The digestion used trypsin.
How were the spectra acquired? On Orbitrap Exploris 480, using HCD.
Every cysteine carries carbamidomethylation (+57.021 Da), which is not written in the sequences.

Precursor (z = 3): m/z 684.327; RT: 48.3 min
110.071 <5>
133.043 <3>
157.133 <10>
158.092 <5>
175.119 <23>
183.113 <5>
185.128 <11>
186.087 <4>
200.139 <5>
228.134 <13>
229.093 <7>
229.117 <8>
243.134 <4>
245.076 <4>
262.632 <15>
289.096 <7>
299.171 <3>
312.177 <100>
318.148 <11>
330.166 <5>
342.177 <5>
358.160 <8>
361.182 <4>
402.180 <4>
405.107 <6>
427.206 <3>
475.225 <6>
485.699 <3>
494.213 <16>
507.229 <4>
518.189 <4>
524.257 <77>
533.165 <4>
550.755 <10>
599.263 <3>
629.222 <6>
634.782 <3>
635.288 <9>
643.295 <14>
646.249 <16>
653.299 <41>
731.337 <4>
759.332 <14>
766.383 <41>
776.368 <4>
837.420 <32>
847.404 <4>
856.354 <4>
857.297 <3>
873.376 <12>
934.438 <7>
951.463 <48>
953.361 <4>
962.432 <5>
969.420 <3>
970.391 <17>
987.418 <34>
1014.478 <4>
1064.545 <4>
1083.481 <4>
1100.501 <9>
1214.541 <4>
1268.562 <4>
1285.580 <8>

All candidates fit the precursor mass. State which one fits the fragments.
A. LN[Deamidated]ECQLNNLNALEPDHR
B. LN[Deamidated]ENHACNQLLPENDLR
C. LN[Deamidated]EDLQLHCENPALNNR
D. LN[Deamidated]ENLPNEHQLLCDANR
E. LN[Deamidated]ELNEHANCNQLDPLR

A

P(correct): 95%
Matched peaks:
110.071 → imm H
133.043 → imm C(cam)
157.133 → internal AL-CO
158.092 → y1-NH3
175.119 → y1
185.128 → internal AL
186.087 → internal NA
200.139 → internal LN-CO
228.134 → internal LN
229.093 → internal NN
229.117 → b2
243.134 → internal LE
245.076 → internal N[Deamidated]E
262.632 → y4^2+
289.096 → internal CQ
299.171 → internal LNA
312.177 → y2
318.148 → y5-H2O^2+
330.166 → a3
342.177 → internal LNN
358.160 → b3
402.180 → internal CQL
405.107 → internal N[Deamidated]EC
427.206 → y3
507.229 → y4-NH3
518.189 → b4
524.257 → y4
533.165 → internal N[Deamidated]ECQ
629.222 → b5-NH3
635.288 → y5-H2O
646.249 → b5
653.299 → y5
731.337 → a6
759.332 → b6
766.383 → y6
837.420 → y7
847.404 → y14^2+
856.354 → b7-NH3
873.376 → b7
934.438 → y8-NH3
951.463 → y8
970.391 → b8-NH3
987.418 → b8
1064.545 → y9
1083.481 → b9-NH3
1100.501 → b9
1214.541 → b10
1268.562 → b11-NH3
1285.580 → b11